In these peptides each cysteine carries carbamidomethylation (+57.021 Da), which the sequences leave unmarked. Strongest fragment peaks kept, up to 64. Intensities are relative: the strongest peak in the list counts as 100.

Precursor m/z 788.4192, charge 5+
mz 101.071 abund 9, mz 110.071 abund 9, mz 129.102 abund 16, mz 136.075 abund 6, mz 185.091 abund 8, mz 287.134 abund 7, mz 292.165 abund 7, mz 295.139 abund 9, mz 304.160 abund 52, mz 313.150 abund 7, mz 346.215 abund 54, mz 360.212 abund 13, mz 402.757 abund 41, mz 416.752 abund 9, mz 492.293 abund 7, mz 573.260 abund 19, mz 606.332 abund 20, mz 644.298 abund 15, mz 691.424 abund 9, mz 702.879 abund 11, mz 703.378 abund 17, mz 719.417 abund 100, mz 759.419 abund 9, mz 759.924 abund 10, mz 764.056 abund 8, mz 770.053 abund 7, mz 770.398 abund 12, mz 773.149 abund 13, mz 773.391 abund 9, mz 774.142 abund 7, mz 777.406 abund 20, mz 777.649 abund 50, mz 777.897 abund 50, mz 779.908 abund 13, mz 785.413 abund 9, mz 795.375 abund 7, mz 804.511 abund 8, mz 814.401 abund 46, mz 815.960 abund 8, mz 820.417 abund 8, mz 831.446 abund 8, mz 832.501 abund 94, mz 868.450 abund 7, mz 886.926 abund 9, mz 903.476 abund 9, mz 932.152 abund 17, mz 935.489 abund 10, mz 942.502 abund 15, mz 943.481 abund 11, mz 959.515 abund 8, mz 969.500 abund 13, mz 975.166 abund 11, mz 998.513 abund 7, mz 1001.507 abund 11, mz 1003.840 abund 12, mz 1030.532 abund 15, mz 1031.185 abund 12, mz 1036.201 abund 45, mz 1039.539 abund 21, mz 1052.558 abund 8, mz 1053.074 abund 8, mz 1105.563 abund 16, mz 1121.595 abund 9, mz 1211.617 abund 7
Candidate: AGLLHNILPSQSTDLHHSVGTELLSLVYKGIAPGDER
Confidence: 99%
Mods: none | Elemental formula: C174H281N49O55 | Theoretical neutral mass: 3937.0698 Da | Precursor error: -2.6 ppm | Observed mass: 3937.060 Da | Order not fixed by the main ion series: A1-H5, S10-Q11, S12-H17, S18-V19, T21-E22, S25-V27, G30-I31, P33-D35, E36-R37
Marked peaks:
mz 101.071 abund 9 (a2), mz 110.071 abund 9 (imm H), mz 129.102 abund 16 (?), mz 136.075 abund 6 (imm Y), mz 185.091 abund 8 (int PS), mz 287.134 abund 7 (y5++), mz 292.165 abund 7 (int YK), mz 295.139 abund 9 (int PSQ-H2O), mz 304.160 abund 52 (y2), mz 313.150 abund 7 (int PSQ), mz 346.215 abund 54 (?), mz 360.212 abund 13 (b7++), mz 402.757 abund 41 (?), mz 416.752 abund 9 (b8++), mz 492.293 abund 7 (b5), mz 573.260 abund 19 (y5), mz 606.332 abund 20 (b6), mz 644.298 abund 15 (y6), mz 691.424 abund 9 (a7), mz 702.879 abund 11 (y13++), mz 703.378 abund 17 (y13++ isotope), mz 719.417 abund 100 (b7), mz 759.419 abund 9 (y14++), mz 759.924 abund 10 (y14++ isotope), mz 764.056 abund 8 (?), mz 770.053 abund 7 (b22+++), mz 770.398 abund 12 (?), mz 773.149 abund 13 (?), mz 773.391 abund 9 (?), mz 774.142 abund 7 (?), mz 777.406 abund 20 (?), mz 777.649 abund 50 (?), mz 777.897 abund 50 (?), mz 779.908 abund 13 (?), mz 785.413 abund 9 (?), mz 795.375 abund 7 (?), mz 804.511 abund 8 (a8), mz 814.401 abund 46 (y8), mz 815.960 abund 8 (y15++), mz 820.417 abund 8 (?), mz 831.446 abund 8 (?), mz 832.501 abund 94 (b8), mz 868.450 abund 7 (?), mz 886.926 abund 9 (?), mz 903.476 abund 9 (?), mz 932.152 abund 17 (y26+++), mz 935.489 abund 10 (?), mz 942.502 abund 15 (y9), mz 943.481 abund 11 (?), mz 959.515 abund 8 (y18++), mz 969.500 abund 13 (?), mz 975.166 abund 11 (?), mz 998.513 abund 7 (?), mz 1001.507 abund 11 (?), mz 1003.840 abund 12 (y28+++), mz 1030.532 abund 15 (b20-H2O++), mz 1031.185 abund 12 (?), mz 1036.201 abund 45 (y29+++), mz 1039.539 abund 21 (b20++), mz 1052.558 abund 8 (y20++), mz 1053.074 abund 8 (?), mz 1105.563 abund 16 (y10), mz 1121.595 abund 9 (?), mz 1211.617 abund 7 (?)

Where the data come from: Origin (species): Homo sapiens. The sample: extract: whole proteome; method: triplex SILAC (light/medium/heavy), basic reversed-phase fractionation, Q Exactive; silac mix: light lenalidomide 1 uM, medium lenalidomide 10 uM, heavy DMSO; fraction: 11. Proteins were cut into peptides with trypsin. Tandem mass spectra were obtained by HCD.